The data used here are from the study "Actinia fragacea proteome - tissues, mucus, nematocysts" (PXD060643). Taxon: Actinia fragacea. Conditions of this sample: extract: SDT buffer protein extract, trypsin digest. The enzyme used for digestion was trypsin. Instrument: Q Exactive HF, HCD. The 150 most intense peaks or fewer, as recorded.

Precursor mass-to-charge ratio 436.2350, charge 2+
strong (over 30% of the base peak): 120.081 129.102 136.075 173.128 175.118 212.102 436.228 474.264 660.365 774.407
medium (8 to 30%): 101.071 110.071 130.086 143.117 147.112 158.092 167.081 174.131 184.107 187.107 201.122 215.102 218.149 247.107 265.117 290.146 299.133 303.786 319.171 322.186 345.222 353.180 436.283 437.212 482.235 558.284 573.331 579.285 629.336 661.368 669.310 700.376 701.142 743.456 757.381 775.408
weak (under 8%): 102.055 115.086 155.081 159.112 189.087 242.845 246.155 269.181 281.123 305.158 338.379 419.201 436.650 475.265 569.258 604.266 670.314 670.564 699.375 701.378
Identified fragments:
m/z 102.055: imm. E
m/z 158.092: y1-NH3
m/z 159.112: int. SV-CO
m/z 175.118: y1
m/z 184.107: a2
m/z 187.107: int. SV
m/z 212.102: b2
m/z 281.123: b3-H2O
m/z 299.133: b3
m/z 345.222: y3
m/z 474.264: y4
m/z 475.265: y4 isotope
m/z 573.331: y5
m/z 660.365: y6
m/z 661.368: y6 isotope
m/z 757.381: y7-NH3
m/z 774.407: y7
m/z 775.408: y7 isotope
Best candidate: PNSVEGLR
Estimated probability: 0.99
Calculated monoisotopic mass: 870.4559 Da | Mass error: -0.6 ppm | Explained intensity: 41% | Bond coverage: 6 of 7 | Protein match: Ubiquitin carboxyl-terminal hydrolase (LOC116305570, A0A6P8IWA9) | Residues: 2-9 | Precursor neutral mass: 870.455 Da | Order not fixed by the main ion series: G6-L7